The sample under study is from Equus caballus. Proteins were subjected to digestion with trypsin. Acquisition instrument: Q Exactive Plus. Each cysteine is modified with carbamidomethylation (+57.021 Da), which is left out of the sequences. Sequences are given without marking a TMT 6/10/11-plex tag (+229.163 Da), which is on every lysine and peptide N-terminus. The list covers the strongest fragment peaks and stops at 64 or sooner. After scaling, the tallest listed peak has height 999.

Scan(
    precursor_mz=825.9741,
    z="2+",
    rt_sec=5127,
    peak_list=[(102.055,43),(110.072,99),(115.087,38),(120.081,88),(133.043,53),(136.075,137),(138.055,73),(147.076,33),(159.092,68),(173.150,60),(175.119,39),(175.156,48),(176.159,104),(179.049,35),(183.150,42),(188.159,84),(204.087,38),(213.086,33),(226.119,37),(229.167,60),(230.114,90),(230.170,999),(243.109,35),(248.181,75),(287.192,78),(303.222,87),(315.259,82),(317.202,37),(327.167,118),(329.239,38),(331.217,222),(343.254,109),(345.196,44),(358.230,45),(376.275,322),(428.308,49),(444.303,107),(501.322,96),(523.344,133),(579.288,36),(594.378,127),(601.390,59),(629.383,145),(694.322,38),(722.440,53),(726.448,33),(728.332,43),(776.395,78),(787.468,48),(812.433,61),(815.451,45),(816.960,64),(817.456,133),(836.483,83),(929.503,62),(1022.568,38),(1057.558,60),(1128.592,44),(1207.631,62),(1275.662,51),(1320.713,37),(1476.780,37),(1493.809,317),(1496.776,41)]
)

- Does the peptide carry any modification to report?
  No reportable modification.

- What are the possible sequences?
  * TLGQWNQAFK (prob. 99%)

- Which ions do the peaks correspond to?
  imm. F at 120.08, imm. W at 159.09, intact tag at 230.17, a(1) at 303.22, b(1) at 331.22, y(1) at 376.28, b(2) at 444.30, b(3) at 501.32, y(2) at 523.34, y(3) at 594.38, a(4) at 601.39, b(4) at 629.38, y(4) at 722.44, a(5) at 787.47, b(5) at 815.45, p-H2O++ at 816.96, p-NH3++ at 817.46, y(5) at 836.48, b(6) at 929.50, y(6) at 1022.57, b(7) at 1057.56, b(8) at 1128.59, y(8) at 1207.63, b(9) at 1275.66, y(9) at 1320.71